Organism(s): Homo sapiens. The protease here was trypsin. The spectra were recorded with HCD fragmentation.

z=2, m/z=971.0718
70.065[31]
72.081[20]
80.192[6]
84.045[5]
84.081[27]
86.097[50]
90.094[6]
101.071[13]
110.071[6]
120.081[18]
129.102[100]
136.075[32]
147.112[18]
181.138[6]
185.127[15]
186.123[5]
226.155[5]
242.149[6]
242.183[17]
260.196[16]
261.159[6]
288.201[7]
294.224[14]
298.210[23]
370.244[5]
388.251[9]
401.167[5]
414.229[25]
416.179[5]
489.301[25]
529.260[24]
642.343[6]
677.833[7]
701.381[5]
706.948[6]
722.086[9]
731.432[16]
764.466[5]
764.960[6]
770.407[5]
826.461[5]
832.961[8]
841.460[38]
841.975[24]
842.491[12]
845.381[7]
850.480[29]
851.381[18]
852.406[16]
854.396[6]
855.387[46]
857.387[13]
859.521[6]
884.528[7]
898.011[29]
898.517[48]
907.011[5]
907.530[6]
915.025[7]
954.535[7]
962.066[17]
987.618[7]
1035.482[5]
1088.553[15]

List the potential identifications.
LKGDDLQAIKKELTQIK
Chance of being right: 99%

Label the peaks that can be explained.
84.05: Imm-E-H2O
84.08: Imm-K-NH3
86.10: Imm-L/I
101.07: Imm-Q
129.10: y1-H2O
147.11: y1
242.18: b2
260.20: y2
370.24: y3-H2O
388.25: y3
401.17: int. GDDL
414.23: b4
416.18: int. KGDD
489.30: y4
529.26: b5
642.34: b6
706.95: y12(2+)
731.43: y6
764.47: y13(2+)
770.41: b7
832.96: b15-NH3(2+)
841.98: y15-NH3(2+)
842.49: y7-NH3
850.48: y15(2+)
859.52: y7
898.01: b16(2+)
898.52: b16(2+) M+1
954.54: b9
962.07: parent-H2O(2+)
987.62: y8

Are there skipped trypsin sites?
Yes, 3; the enzyme did not cut after K2, K10 and K11.

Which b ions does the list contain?
b2, b4, b5, b6, b7, b9 and b16.